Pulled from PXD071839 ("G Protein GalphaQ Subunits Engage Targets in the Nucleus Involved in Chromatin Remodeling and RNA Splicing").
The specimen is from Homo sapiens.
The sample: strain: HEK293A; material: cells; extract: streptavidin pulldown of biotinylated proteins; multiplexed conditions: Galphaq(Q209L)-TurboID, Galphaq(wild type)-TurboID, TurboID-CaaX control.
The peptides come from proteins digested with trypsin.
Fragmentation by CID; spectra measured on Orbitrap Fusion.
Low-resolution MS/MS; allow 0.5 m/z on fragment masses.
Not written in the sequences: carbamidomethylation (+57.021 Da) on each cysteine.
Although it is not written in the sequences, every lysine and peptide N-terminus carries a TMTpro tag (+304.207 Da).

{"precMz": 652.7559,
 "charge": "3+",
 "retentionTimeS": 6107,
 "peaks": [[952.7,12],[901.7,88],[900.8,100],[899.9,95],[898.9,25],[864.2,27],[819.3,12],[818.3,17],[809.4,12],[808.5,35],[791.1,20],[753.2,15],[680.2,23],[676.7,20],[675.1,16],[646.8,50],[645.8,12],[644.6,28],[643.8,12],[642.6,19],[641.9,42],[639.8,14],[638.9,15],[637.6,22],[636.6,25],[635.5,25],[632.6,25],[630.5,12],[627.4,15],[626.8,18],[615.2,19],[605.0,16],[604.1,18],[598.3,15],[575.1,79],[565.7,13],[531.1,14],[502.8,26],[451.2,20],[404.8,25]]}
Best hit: AKPVGSPLFK
Match confidence: 0.99
Also possible: none found
Modifications: only the fixed ones | Chemical formula: C74[13C]21H157N15[15N]6O21 | Theoretical neutral mass: 1955.2390 Da | Error: +3.5 ppm | Share of listed intensity explained: 28% | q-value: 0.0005 | Source protein: PHD finger protein 3 (PHF3, Q92576) | Residues: 278-287 | Taxon: Homo sapiens | Residues whose order the peaks leave open: K2-V4, G5-L8
Matched peaks: 404.8 b2^2+ or y4^2+, 451.2 y1, 502.8 b4^2+, 575.1 y8^2+ or b6^2+, 598.3 y2, 646.8 p-H2O^3+, 680.2 b8^2+, 791.1 y9^2+, 808.5 y4 or b2, 952.7 y6